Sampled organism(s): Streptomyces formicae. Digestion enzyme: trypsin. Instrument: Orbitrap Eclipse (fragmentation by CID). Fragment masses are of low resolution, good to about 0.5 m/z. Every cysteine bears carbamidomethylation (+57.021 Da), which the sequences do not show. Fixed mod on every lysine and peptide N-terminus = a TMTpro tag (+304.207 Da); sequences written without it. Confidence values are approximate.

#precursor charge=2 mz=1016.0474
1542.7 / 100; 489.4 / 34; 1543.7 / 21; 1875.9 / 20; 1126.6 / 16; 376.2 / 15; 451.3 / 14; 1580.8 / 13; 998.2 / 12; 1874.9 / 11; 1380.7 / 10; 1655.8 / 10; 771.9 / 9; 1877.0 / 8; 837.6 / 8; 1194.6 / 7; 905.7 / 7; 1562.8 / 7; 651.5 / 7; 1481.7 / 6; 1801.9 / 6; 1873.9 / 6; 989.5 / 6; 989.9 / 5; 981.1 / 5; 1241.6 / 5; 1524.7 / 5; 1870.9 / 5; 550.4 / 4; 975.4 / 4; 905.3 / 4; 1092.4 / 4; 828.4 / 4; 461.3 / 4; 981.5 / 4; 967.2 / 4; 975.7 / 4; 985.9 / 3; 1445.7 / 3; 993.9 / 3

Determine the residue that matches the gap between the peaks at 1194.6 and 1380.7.
Spacing 186.1 -> tryptophan (W), residue mass 186.1.

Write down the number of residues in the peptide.
Number of residues: 12.

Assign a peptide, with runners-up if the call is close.
AIPGFDCEWTVK, 99%

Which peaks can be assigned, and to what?
376.2 → b1
451.3 → y1
461.3 → a2
489.4 → b2
550.4 → y2
651.5 → y3
771.9 → y10^2
828.4 → y11^2
837.6 → y4
905.7 → b6
1126.6 → y6
1194.6 → b8
1241.6 → y7
1380.7 → b9
1445.7 → y9
1481.7 → b10
1524.7 → y10-18
1542.7 → y10
1543.7 → y10 isotope
1562.8 → b11-18
1580.8 → b11
1655.8 → y11

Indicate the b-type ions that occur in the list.
b1, b2, b6, b8, b9, b10 and b11.

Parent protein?
UDP-glucose 4-epimerase (KY5_0153c, A0A291Q0G1), residues 283 to 294.

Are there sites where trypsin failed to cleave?
Count: 0.

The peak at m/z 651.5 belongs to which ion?
The peak at m/z 651.5 is y3: the last 3 residues (TVK), charge 1+.